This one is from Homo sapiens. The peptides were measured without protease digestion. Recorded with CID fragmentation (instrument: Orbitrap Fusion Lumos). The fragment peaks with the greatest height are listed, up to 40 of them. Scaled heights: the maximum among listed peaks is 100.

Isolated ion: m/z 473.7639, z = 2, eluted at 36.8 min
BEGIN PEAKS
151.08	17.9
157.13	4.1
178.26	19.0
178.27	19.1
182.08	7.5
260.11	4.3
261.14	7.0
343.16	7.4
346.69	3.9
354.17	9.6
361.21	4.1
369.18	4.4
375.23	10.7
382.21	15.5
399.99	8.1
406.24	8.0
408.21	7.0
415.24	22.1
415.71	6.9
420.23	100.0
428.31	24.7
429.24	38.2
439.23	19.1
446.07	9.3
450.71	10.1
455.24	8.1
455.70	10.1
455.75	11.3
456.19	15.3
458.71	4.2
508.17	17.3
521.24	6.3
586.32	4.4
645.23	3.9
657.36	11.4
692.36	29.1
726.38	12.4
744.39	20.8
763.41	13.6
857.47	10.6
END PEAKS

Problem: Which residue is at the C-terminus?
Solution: A, alanine.

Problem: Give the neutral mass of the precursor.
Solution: Result 945.513 Da; calc: (m/z − 1.00728) × 2.

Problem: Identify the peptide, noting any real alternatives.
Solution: KQSLEASLA [99%]

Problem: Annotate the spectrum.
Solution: 361.21 -> y4; 586.32 -> b5; 657.36 -> b6; 744.39 -> b7; 857.47 -> b8; 429.24 -> b8(2+); 726.38 -> b7-H2O; 420.23 -> b8-H2O(2+)